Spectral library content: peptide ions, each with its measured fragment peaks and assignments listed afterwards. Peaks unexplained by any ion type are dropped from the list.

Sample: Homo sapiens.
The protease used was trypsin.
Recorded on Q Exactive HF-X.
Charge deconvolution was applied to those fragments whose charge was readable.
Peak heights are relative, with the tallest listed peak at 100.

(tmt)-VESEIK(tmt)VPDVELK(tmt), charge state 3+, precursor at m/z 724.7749
- 213.0870=3 [internal PD]
- 230.1703=48 [whole tag]
- 301.2436=7 [a1]
- 329.2386=8 [b1]
- 376.2757=15 [y1]
- 430.2859=2 [a2]
- 441.1980=2 [internal PDVE]
- 458.2815=7 [b2]
- 489.3597=12 [y2]
- 545.3130=3 [b3]
- 618.4025=6 [y3]
- 646.3613=2 [a4]
- 674.3561=10 [b4]
- 717.4715=17 [y4]
- 759.4457=2 [a5]
- 787.4399=5 [b5]
- 832.4976=2 [y5]
- 929.5519=35 [y6]
- 1028.6188=5 [y7]
- 1116.7039=8 [a6]
- 1144.6985=42 [b6]
- 1215.7712=14 [a7]
- 1243.7662=26 [b7]
- 1385.8768=3 [y8]
- 1455.8470=30 [b9]
- 1498.9604=4 [y9]
- 1554.9161=2 [b10]
- 1655.9595=2 [a11]
- 1683.9586=9 [b11]
- 1715.0380=4 [y11]
- 1797.0426=3 [b12]
- 1844.0823=5 [y12]
- 2172.3125=100 [prec]
Conf.: 99%

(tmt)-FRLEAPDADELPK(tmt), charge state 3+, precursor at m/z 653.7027
- 102.0550=7 [immonium E]
- 120.0808=21 [immonium F]
- 230.1704=100 [whole tag]
- 358.2289=13 [y4 2+]
- 376.2758=56 [y1]
- 473.3300=42 [y2]
- 775.4662=8 [b4]
- 1244.6483=26 [b9]
- 1373.6910=11 [b10]
Conf.: 99%

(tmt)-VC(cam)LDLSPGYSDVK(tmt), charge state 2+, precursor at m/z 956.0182
- 133.0430=2 [immonium C(cam)]
- 136.0757=4 [immonium Y]
- 155.0815=2 [internal PG]
- 230.1704=100 [whole tag]
- 246.1272=3 [internal C(cam)L-CO]
- 274.1220=2 [internal C(cam)L]
- 301.2438=32 [a1]
- 318.1448=2 [internal PGY]
- 329.2387=41 [b1]
- 376.2758=48 [y1]
- 389.1489=9 [internal C(cam)LD]
- 405.1766=3 [internal SPGY]
- 461.2744=7 [a2]
- 475.3444=72 [y2]
- 489.2692=31 [b2]
- 520.2041=9 [internal PGYSD]
- 574.3588=9 [a3]
- 590.3712=9 [y3]
- 602.3533=10 [b3]
- 677.4037=14 [y4]
- 717.3807=81 [b4]
- 802.4697=5 [a5]
- 830.4649=26 [b5]
- 840.4727=3 [y5]
- 889.5021=8 [a6]
- 897.4854=12 [y6]
- 917.4971=34 [b6]
- 976.5319=2 [y7-H2O]
- 994.5418=24 [y7]
- 995.5444=27 [y7 iso1]
- 1071.5718=4 [b8]
- 1081.5737=17 [y8]
- 1194.6587=13 [y9]
- 1206.6390=3 [a9]
- 1234.6353=3 [b9]
- 1309.6851=6 [y10]
- 1422.7690=3 [y11]
- 1436.6926=12 [b11]
- 1535.7631=2 [b12]
Conf.: 99%

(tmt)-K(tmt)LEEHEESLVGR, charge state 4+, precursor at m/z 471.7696
- 102.0549=15 [immonium E]
- 110.0713=67 [immonium H]
- 112.0869=2 [immonium R-NH3]
- 158.0925=6 [y1-NH3]
- 173.1286=3 [internal SL-CO]
- 175.1191=15 [y1]
- 201.1235=5 [internal SL]
- 215.1141=6 [y2-NH3]
- 230.1704=25 [whole tag]
- 232.1406=10 [y2]
- 267.1092=2 [internal EH]
- 294.2175=3 [b1 2+]
- 314.1824=5 [y3-NH3]
- 331.2088=17 [y3]
- 444.2925=7 [y4]
- 531.3250=28 [y5]
- 642.3597=6 [y6-H2O]
- 660.3677=22 [y6]
- 672.5163=3 [a2]
- 700.5118=3 [b2]
- 771.3986=3 [y7-H2O]
- 789.4105=10 [y7]
- 801.5601=9 [a3]
- 829.5551=36 [b3]
- 930.6029=46 [a4]
- 958.5976=100 [b4]
- 1067.6617=44 [a5]
- 1077.6451=2 [b5-H2O]
- 1095.6567=44 [b5]
- 1196.7025=3 [a6]
- 1224.7000=19 [b6]
- 1353.7428=10 [b7]
- 1440.7769=3 [b8]
Conf.: 99%